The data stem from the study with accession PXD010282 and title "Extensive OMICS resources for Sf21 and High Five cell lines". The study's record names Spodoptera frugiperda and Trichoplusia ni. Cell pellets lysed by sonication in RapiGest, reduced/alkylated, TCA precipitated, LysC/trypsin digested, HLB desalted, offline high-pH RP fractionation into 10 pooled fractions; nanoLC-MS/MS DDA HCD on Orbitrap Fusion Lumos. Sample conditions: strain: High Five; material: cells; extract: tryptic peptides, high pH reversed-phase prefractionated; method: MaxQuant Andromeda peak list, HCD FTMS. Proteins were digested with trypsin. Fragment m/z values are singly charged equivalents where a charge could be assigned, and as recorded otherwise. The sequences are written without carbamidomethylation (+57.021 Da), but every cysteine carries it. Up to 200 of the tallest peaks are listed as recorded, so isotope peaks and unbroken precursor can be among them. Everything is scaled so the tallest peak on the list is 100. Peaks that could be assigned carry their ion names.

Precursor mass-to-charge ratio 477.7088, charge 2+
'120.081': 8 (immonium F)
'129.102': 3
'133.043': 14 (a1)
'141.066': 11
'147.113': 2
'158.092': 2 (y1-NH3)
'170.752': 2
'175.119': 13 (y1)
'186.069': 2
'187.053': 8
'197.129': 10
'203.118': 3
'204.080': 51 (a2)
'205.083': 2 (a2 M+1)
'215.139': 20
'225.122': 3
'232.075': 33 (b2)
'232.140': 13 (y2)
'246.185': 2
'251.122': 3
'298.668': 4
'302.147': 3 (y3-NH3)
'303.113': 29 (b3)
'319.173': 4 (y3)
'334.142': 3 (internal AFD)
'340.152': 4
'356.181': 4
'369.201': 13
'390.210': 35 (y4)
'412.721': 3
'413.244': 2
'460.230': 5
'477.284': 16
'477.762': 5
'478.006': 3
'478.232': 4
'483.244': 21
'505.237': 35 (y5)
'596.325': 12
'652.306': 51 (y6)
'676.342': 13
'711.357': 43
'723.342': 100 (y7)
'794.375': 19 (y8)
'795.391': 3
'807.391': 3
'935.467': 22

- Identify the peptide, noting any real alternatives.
  - CAAFDASGR (very strong, 99%)

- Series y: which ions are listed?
  y1, y2, y3, y4, y5, y6, y7 and y8.